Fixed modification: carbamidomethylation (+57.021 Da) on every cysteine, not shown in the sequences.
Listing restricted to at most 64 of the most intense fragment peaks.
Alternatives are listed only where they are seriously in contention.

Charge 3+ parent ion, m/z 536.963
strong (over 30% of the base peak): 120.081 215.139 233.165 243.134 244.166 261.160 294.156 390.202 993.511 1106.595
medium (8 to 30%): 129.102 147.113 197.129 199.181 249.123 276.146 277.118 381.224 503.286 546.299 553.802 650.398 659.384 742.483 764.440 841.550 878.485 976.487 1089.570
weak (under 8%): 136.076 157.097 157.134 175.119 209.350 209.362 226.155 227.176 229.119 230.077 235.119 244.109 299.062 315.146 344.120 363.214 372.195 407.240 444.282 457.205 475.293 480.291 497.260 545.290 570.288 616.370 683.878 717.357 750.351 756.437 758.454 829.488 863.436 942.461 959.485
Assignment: LEFIIN(+0.98)NNIGVHPK, probable, 95%
Mods: deamidation on N6 | Molecular formula: C74H117N19O21 | Share of listed intensity explained: 85% | Bond coverage: 11 of 13 | Protein match: Phosphoenolpyruvate synthase (ppsA, Q0KA33) | Protein positions: 515-528 | Taxon: Cupriavidus necator | Neutral mass: 1607.867 Da
Identified fragments: a2 = 215.139; b2 = 243.134; internal-FI-CO = 233.165; imm. F = 120.081; y2 = 244.166; y9 = 993.511; b3 = 390.202; y10 = 1106.595; internal-GVH = 294.156; internal-FI = 261.160; y3 = 381.224; y6 = 650.398; b4 = 503.286; internal-EF = 277.118; y8 = 878.485; y1-H2O = 129.102; y9-NH3 = 976.487; internal-II-CO = 199.181; y10^2+ = 553.802; y7 = 764.440; y10-NH3 = 1089.570; y1 = 147.113; internal-EF-CO = 249.123; internal-IN(+0.98)NN = 457.205; y2-H2O = 226.155; internal-HP = 235.119; y12^2+ = 683.878; b8 = 959.485; a4 = 475.293; b5 = 616.370; y3-H2O = 363.214; internal-IN(+0.98) = 229.119; internal-II = 227.176; internal-N(+0.98)NN = 344.120; internal-N(+0.98)N = 230.077; y9^2+ = 497.260; y10-NH3^2+ = 545.290; b8-NH3 = 942.461; internal-GV = 157.097; internal-IGVH = 407.240; b3-H2O = 372.195; y4 = 480.291

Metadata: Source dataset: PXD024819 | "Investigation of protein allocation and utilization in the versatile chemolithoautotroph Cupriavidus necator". Species sampled: Cupriavidus necator H16. The sample: strain: H16 (DSM 428); genome: GCA_000009285.2; material: whole cells; setting: chemostat steady state; medium: minimal medium, ammonium limitation (fructose carbon source); dilution rate: 0.20 per hour. The proteins underwent trypsin digestion. Fragmentation was carried out by HCD, with Q Exactive HF as the instrument.